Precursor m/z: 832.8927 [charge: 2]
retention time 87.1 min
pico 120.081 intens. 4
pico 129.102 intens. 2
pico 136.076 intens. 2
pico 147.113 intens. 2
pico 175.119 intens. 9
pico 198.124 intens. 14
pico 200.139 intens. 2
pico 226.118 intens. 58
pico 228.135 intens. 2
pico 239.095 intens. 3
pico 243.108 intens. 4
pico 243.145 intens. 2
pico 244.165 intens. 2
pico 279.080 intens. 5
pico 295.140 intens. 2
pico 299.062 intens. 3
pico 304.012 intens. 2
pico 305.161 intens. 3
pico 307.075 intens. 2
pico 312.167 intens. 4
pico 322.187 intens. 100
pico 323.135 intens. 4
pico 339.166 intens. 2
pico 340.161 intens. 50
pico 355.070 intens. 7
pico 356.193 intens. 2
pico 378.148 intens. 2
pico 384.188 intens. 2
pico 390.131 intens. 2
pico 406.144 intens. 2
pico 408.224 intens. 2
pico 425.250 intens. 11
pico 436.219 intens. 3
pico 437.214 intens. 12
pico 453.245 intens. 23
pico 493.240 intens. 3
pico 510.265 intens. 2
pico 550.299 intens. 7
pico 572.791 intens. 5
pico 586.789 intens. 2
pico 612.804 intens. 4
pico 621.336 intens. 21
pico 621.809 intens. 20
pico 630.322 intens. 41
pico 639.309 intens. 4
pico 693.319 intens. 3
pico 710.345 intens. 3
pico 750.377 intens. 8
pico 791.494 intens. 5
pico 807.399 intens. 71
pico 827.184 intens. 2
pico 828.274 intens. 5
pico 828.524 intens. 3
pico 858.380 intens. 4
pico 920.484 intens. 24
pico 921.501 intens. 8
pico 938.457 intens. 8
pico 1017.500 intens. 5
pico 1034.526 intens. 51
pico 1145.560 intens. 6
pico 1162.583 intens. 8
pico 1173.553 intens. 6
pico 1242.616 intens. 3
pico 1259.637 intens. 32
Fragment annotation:
m/z 120.08: immonium F
m/z 136.08: immonium Y
m/z 175.12: y1
m/z 198.12: internal-PQ-CO
m/z 200.14: internal-NL-CO
m/z 226.12: internal-PQ
m/z 228.14: internal-NL
m/z 243.11: internal-QN
m/z 279.08: a2
m/z 305.16: y2-NH3
m/z 307.08: b2
m/z 322.19: y2
m/z 340.16: internal-PQN
m/z 356.19: internal-QNL
m/z 378.15: a3
m/z 406.14: b3
m/z 437.21: y3
m/z 453.25: internal-PQNL
m/z 510.27: internal-PQNLG
m/z 550.30: y4
m/z 572.79: y10-H2O++
m/z 621.34: y5
m/z 621.81: y11-NH3++
m/z 630.32: y11++
m/z 639.31: internal-PQNLGE
m/z 750.38: y6
m/z 807.40: y7
m/z 858.38: b7
m/z 920.48: y8
m/z 1017.50: y9-NH3
m/z 1034.53: y9
m/z 1145.56: y10-NH3
m/z 1162.58: y10
m/z 1242.62: y11-NH3
m/z 1259.64: y11
ID: C(+39.99)YVPQNLGEALDFR
Confidence: likely, 75%
Other contenders: other (unlikely, 25%)
Neutral mass: 1663.771 Da

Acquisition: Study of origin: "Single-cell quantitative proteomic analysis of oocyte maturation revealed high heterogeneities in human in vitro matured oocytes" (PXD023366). Sample source (organism): Homo sapiens. Single-cell label-free proteomics compared human oocytes at the germinal vesicle (immature) stage with metaphase II oocytes matured in vitro or in vivo, to describe protein changes during maturation and heterogeneity of in vitro matured oocytes. Several oocytes were often taken from the same donor. The sample: material: oocyte (single cell); time: metaphase II; treatment: in vitro maturation. Proteolysis: trypsin. Mass spectrometer: Q Exactive HF. Fragmentation method: HCD.